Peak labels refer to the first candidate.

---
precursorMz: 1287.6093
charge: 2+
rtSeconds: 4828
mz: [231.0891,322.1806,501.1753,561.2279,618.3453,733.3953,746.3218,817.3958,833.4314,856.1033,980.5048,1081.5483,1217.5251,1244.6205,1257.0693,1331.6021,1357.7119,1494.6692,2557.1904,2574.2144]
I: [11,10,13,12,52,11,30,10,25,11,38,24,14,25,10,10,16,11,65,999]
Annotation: y6 618.3453, y8 +TN 833.4314, y9 +F 980.5048, y10 +T 1081.5483, y11 +Y 1244.6205, y12 +L 1357.7119, b5 561.2279, b7 +AN 746.3218, b11 1217.5251, prec 2574.2144
Call: TDIAC[Carbamidomethyl]ANGDWILYTFTNPVTSSK [very likely]
Mods: carbamidomethylation on C5
Chemical formula: C114H172N28O38S
Calculated mass: 2573.2108 Da
Error: -2.6 ppm
Protein: beta-N-acetylhexosaminidase (Fjoh_4808, A5FAG5)
Residues: 739-761

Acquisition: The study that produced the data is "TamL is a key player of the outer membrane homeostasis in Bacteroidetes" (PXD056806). organism=Flavobacterium johnsoniae. The sample: medium: CYE medium. Protease: trypsin. MS/MS acquired on timsTOF Pro.